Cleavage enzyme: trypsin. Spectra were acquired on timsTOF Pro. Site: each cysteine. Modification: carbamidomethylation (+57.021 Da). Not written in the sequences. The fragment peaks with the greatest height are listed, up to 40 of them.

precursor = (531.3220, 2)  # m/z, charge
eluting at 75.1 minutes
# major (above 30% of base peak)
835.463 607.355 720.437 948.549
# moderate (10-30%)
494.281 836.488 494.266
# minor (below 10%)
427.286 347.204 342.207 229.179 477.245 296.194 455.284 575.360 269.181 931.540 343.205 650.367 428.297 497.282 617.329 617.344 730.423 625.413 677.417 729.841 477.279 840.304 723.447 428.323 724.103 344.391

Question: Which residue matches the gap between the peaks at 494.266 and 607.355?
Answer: The interval measures 113.089 and matches leucine or isoleucine (L/I), residue mass 113.084.

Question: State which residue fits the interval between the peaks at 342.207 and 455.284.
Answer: Gap 113.077: leucine or isoleucine (L/I), residue mass 113.084.

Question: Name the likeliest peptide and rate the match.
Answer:
  ILDIIFATR: very high, 99%

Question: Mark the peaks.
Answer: y7 at 835.46 | y5 at 607.36 | y6 at 720.44 | y8 at 948.55 | y4 at 494.27 | y3 at 347.20 | b3 at 342.21 | y4-NH3 at 477.25 | b4 at 455.28

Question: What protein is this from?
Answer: MoxR-like ATPase (SAMN05444388_10999, A0A1M6P134), residues 240 to 248 (shared; other genes: 1).

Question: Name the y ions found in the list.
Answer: y3, y4, y5, y6, y7 and y8.

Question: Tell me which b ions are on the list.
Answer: b3 and b4.

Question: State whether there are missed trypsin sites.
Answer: No missed sites.